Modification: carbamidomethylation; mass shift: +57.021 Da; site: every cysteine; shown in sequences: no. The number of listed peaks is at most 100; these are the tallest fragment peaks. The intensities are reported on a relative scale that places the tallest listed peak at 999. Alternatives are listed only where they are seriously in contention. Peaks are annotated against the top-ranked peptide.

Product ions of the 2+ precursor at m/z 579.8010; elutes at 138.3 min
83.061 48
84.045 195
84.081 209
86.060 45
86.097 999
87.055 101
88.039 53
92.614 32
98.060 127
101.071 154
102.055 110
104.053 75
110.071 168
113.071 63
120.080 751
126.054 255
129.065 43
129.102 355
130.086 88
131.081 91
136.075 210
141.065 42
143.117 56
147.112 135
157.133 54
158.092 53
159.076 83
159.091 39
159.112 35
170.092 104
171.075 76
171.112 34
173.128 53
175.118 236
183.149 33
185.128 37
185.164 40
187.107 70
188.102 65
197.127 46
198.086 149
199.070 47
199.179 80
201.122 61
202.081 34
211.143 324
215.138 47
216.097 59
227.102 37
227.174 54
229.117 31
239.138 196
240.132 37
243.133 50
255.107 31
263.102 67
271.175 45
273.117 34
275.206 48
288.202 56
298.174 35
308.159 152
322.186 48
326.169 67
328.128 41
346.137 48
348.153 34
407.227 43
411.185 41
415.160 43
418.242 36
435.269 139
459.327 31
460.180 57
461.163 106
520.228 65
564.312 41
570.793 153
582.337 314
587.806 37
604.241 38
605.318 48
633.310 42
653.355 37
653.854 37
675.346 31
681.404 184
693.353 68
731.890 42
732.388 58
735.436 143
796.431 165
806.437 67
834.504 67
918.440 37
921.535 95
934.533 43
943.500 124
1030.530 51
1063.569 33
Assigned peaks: 84.045 = immonium Q-NH3 | 86.097 = immonium L/I | 88.039 = immonium D | 101.071 = a1+ | 120.080 = immonium F | 158.092 = y1-NH3+ | 175.118 = y1+ | 188.102 = a2+ | 198.086 = b2-H2O+ | 199.070 = b2-NH3+ | 216.097 = b2+ | 263.102 = int. FD | 271.175 = y2-NH3+ | 288.202 = y2+ | 346.137 = b3-NH3+ | 418.242 = y3-NH3+ | 435.269 = y3+ | 460.180 = b4-H2O+ | 461.163 = b4-NH3+ | 570.793 = precursor-H2O++ | 582.337 = y4+ | 681.404 = y5+ | 796.431 = y6+ | 943.500 = y7+ | 1030.530 = y8+
Call: QSFDVFFLR [0.99]
Modifications: none
Calculated mass: 1157.5869 Da
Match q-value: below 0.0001
Protein match: Pre-mRNA-processing factor 39 (PRPF39, A0A671YNW2)
Observed mass: 1157.587 Da
Likely also present: GTNSALEEKLEELFR/3 at m/z 579.30, with 159.076 = b2+ | 273.117 = b3+ | 322.186 = y2+ | 564.312 = y4+ | 693.353 = y5+ | 806.437 = y6+ | 934.533 = y7+ | 1063.569 = y8+

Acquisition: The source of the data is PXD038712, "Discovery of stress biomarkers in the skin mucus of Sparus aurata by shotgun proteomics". The sample is from Sparus aurata. The sample: material: skin mucus; treatment: hypoxia. The proteins were cleaved with trypsin. Instrument of acquisition: Q Exactive.